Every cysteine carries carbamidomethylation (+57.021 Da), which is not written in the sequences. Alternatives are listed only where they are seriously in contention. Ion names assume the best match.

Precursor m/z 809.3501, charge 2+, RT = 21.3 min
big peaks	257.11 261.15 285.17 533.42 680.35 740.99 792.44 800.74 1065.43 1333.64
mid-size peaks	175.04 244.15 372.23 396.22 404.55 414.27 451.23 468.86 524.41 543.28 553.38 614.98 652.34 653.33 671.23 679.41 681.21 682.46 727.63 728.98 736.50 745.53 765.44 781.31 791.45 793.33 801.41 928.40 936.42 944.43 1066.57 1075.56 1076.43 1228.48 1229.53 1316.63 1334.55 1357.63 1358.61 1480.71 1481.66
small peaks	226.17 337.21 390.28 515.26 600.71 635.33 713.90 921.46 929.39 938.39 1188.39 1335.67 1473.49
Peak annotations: b2 = 285.17, b8 2+ = 533.42, b8 = 1065.43, precursor-H2O 2+ = 800.74, b5 = 680.35, y2 = 261.15, a2 = 257.11, y11 2+ = 740.99, y10 = 1333.64, b10 2+ = 679.41, y10 isotope = 1334.55, b3-H2O = 396.22, a5 = 652.34, b10 = 1357.63, y8 = 1075.56, b4 = 543.28, y11 = 1480.71, y2-NH3 = 244.15, b10 isotope = 1358.61, b9 2+ = 614.98, b7 = 936.42, b11 2+ = 736.50, y4 = 553.38, y11 isotope = 1481.66, b9 = 1228.48, b5 isotope = 681.21, y3-H2O = 372.23, y10-NH3 = 1316.63, b3 = 414.27, b8 isotope = 1066.57, b7 2+ = 468.86, y8 isotope = 1076.43, b9 isotope = 1229.53, y7-NH3 = 921.46, a4 = 515.26, y3 = 390.28, y7 = 938.39
Candidates, best first:
* HFEEHQQEYENK (99%)
Chemical formula: C70H96N20O25
Precursor error: +0.1 ppm
Share of listed intensity explained: 73%
Bond coverage: 10 of 11
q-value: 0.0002
Neutral mass: 1616.686 Da
Order not fixed by the main ion series: none

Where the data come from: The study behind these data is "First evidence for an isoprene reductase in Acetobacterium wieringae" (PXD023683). Conditions of this sample: organism: enrichment culture (Acetobacterium wieringae and Comamonas sp.); material: cells; medium: H2/bicarbonate minimal medium; treatment: isoprene; time: 10 days. The peptides result from digestion with trypsin. Peptides were fragmented with HCD and the spectra were recorded on Orbitrap Fusion Lumos. Fragment masses are of low resolution, good to about 0.5 m/z.